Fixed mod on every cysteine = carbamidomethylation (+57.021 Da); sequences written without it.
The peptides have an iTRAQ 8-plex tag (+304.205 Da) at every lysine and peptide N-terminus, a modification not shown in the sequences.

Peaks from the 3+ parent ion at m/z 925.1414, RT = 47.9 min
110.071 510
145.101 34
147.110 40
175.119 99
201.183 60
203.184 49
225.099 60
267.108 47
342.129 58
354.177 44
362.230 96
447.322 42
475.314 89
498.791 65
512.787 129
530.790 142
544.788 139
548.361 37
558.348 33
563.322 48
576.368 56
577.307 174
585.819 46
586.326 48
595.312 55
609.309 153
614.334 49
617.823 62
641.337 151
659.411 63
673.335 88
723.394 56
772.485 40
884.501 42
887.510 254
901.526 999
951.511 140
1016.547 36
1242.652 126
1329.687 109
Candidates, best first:
1) GLTM(+15.99)LDHEQVSPEDPGAQFLIR - 0.99
Error: -1.3 ppm
Explained intensity: 72%
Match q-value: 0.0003
Residues the ladder does not order: L5-D6, P12-E13, P15-Q18, F19-I21
Identified fragments:
110.071 510 Imm-H
145.101 34 ?
147.110 40 ?
175.119 99 y_1
201.183 60 ?
203.184 49 ?
225.099 60 ?
267.108 47 internal HE
342.129 58 internal PED
354.177 44 internal PGAQ
362.230 96 b_1
447.322 42 a_2
475.314 89 b_2
498.791 65 ?
512.787 129 ?
530.790 142 ?
544.788 139 b_7^2
548.361 37 y_4
558.348 33 b_3-18
563.322 48 ?
576.368 56 b_3
577.307 174 ?
585.819 46 ?
586.326 48 ?
595.312 55 ?
609.309 153 b_8^2
614.334 49 ?
617.823 62 ?
641.337 151 ?
659.411 63 ?
673.335 88 b_9^2
723.394 56 b_4
772.485 40 b_5-64
884.501 42 y_8-17
887.510 254 b_6-64
901.526 999 y_8
951.511 140 b_6
1016.547 36 y_9
1242.652 126 y_11
1329.687 109 y_12

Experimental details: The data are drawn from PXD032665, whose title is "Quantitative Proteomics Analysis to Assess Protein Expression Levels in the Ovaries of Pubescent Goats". Sample species: Capra hircus. The sample: strain: Anhui white goat; material: ovary; itraq mix: prepubertal and pubertal ovaries. Digestion enzyme: trypsin. Which instrument? Q Exactive HF.